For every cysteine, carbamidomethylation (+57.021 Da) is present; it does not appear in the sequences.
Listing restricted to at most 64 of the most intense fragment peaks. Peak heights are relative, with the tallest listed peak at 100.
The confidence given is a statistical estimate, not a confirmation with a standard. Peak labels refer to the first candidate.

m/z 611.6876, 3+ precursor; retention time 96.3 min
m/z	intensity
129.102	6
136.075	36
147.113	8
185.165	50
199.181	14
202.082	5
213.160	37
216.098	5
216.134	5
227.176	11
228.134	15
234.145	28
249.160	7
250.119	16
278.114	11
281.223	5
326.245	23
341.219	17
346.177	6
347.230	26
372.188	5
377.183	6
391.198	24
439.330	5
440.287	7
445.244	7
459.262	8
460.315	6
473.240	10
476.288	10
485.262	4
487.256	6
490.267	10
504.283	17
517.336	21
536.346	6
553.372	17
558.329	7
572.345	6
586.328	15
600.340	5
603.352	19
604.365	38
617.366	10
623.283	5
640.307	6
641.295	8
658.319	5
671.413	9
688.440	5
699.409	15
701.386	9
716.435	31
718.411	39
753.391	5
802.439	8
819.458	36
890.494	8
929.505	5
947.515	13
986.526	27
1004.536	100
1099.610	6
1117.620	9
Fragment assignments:
147.113  y1
234.145  y2
347.230  y3
460.315  y4
517.336  y5
604.365  y6
718.411  y7
819.458  y8
890.494  y9
947.515  y10
1004.536  y11
1117.620  y12
213.160  b2
326.245  b3
439.330  b4
553.372  b5
716.435  b6
129.102  y1-H2O
216.134  y2-H2O
701.386  y7-NH3
802.439  y8-NH3
929.505  y10-H2O
986.526  y11-H2O
1099.610  y12-H2O
536.346  b5-NH3
699.409  b6-NH3
185.165  a2
688.440  a6
199.181  internal-LL-CO
202.082  internal-NS
216.098  internal-TN
227.176  internal-LL
228.134  internal-LN
250.119  internal-NY-CO
278.114  internal-NY
341.219  internal-LLN
372.188  internal-NSGI
391.198  internal-LNY
504.283  internal-LLNY
136.075  imm(Y)
Shortlist: {"VLLLNYIGGATNSGILSK": "secure"}
Mass error: +0.1 ppm
Matched intensity: 81%
Bonds covered: 16 of 17
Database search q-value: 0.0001
Protein match: Protoporphyrinogen oxidase (KIW84_064321, A0A9D5A5Z7)
Location: 429-446
Organism: Pisum sativum
Measured neutral mass: 1832.041 Da

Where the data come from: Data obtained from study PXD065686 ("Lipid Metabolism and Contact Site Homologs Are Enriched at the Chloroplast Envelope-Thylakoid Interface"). The specimen is from Lathyrus oleraceus. Recorded for this sample: material: chloroplast membrane fraction; extract: sucrose gradient membrane fraction, in-gel tryptic digest. Enzyme used for proteolysis: trypsin. Instrument for these spectra: Orbitrap Eclipse.